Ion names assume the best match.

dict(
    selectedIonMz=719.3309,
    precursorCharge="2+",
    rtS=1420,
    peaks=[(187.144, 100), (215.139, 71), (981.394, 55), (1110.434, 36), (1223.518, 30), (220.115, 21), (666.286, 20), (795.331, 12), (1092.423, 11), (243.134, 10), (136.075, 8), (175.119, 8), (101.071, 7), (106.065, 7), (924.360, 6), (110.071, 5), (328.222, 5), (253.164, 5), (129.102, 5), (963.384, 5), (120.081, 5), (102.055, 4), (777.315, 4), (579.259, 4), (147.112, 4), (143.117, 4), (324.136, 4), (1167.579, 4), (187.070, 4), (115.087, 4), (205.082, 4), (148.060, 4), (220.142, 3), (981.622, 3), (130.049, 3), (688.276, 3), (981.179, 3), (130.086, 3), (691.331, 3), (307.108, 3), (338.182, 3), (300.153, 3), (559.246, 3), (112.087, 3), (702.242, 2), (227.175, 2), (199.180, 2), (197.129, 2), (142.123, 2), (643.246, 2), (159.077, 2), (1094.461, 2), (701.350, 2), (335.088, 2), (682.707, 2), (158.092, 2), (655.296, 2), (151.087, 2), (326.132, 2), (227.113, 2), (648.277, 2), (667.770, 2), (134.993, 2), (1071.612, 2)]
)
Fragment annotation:
148.060,y1 +E
205.082,y2 +G
579.259,y5 +RMS
666.286,y6 +S
795.331,y7 +E
981.394,y9 +GE
1110.434,y10 +E
1223.518,y11 +L
215.139,b2 +TL
328.222,b3 +L
130.049,y1-H2O
187.070,y2-H2O
648.277,y6-H2O
777.315,y7-H2O
963.384,y9-H2O
1092.423,y10-H2O
197.129,b2-H2O
187.144,a2
199.180,internal LL-CO
227.175,internal LL
243.134,internal LE
300.153,internal LEG
102.055,E immonium
112.087,R-NH3 immonium
What it could be:
  TLLEGEESRMSGE: 0.99
Modified residues: none; Chemical formula: C57H96N16O25S; Calculated mass: 1436.6453 Da; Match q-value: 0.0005; Precursor neutral mass: 1436.647 Da; Termini: one end was not made by the enzyme; Residues the ladder does not order: T1-L2, G5-E6, R9-S11

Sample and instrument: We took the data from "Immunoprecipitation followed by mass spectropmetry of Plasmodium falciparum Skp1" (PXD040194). Sample: Plasmodium falciparum 3D7. Enzyme: trypsin. MS instrument: Q Exactive HF | fragmentation: HCD.